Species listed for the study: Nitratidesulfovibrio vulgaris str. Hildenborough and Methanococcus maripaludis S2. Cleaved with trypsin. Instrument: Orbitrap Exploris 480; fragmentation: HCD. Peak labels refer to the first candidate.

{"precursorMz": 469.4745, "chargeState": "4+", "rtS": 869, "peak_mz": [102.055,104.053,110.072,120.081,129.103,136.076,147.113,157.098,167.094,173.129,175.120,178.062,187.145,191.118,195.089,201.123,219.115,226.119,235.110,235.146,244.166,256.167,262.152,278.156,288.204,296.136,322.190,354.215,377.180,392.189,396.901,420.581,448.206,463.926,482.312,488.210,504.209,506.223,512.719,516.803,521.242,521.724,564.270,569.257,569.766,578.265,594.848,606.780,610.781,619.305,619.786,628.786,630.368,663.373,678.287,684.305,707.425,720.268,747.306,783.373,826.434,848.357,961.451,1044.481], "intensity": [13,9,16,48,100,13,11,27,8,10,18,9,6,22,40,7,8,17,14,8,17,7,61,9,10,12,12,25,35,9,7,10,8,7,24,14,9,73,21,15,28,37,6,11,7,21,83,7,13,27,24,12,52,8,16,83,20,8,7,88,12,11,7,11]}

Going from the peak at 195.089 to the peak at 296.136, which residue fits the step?
Observed 101.047, residue mass 101.048, matched to threonine (T).

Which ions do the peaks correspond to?
y1 (175.120), y2 (262.152), y3 (377.180), y4 (506.223), y5 (619.305), b2 (195.089), b3 (296.136), b10(2+) (521.724), b11(2+) (578.265), b12(2+) (628.786), y4-H2O (488.210), b10-H2O(2+) (512.719), b11-H2O(2+) (569.257), b12-H2O(2+) (619.786), a2 (167.094), E immonium (102.055), M immonium (104.053), H immonium (110.072)

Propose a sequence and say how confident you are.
{"GHTAMSERGDLTLEDSR": "99%"}
Further peaks fit a co-eluting peptide: GVVYNEMK (2+), giving y1 (147.113), b2 (157.098), b3 (256.167), y2 (278.156), y4 (521.242), y5 (684.305), y6 (783.373)